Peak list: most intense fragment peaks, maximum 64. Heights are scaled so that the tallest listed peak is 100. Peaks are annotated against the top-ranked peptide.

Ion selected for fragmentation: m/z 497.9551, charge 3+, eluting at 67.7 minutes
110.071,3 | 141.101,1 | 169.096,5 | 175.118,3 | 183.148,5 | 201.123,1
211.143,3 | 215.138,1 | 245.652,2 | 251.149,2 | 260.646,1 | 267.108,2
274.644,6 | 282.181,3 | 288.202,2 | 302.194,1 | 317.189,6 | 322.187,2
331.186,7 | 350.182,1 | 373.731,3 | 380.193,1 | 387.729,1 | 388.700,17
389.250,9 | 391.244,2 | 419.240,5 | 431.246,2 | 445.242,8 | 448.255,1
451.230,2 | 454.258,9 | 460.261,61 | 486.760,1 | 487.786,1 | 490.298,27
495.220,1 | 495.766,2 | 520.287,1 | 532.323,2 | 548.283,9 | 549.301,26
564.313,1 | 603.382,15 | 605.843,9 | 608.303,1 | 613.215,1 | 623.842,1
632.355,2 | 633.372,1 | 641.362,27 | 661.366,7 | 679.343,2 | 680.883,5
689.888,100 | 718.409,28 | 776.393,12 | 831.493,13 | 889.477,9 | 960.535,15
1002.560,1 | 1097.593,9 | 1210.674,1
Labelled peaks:
110.071 → immonium H
141.101 → internal PA-CO
169.096 → internal PA
175.118 → y(1)
183.148 → a(2)
211.143 → b(2)
215.138 → internal IT
245.652 → y(4)++
251.149 → internal IH
267.108 → internal HE
282.181 → b(3)
288.202 → y(2)
302.194 → y(5)++
322.187 → internal AIH
331.186 → b(6)++
380.193 → internal IHE
387.729 → b(7)++
389.250 → y(3)
419.240 → internal PAIH
445.242 → b(8)++
451.230 → internal AIHE
460.261 → y(12)+++
490.298 → y(4)
495.220 → internal HEID
532.323 → b(5)
548.283 → internal PAIHE
549.301 → y(9)++
603.382 → y(5)
605.843 → y(10)++
632.355 → y(11)-H2O++
633.372 → a(6)
641.362 → y(11)++
661.366 → b(6)
680.883 → y(12)-H2O++
689.888 → y(12)++
718.409 → y(6)
831.493 → y(7)
889.477 → b(8)
960.535 → y(8)
1002.560 → b(9)
1097.593 → y(9)
1210.674 → y(10)
Candidate: LPAIHEIDITTLR (0.99)
Molecular formula: C67H114N18O20
Mass error: -1.5 ppm
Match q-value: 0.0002
Protein: Large ribosomal subunit protein uL2m (FGENESH: predicted gene_8.105, A0A0K3CFA8)
Residues: 226-238
Organism: Rhodotorula toruloides
Neutral mass: 1490.843 Da

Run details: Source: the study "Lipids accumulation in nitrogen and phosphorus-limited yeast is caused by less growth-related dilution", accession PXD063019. Species listed for the study: Yarrowia lipolytica and Rhodotorula toruloides. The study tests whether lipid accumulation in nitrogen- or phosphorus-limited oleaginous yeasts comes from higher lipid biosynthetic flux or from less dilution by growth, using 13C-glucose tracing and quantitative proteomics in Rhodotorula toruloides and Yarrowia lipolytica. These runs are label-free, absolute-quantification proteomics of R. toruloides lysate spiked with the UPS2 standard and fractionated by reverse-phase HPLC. The sample: strain: IFO0880; material: cells; method: label-free data-dependent acquisition, Orbitrap Fusion Lumos. Digestion was done with trypsin. Ion dissociation was performed by HCD.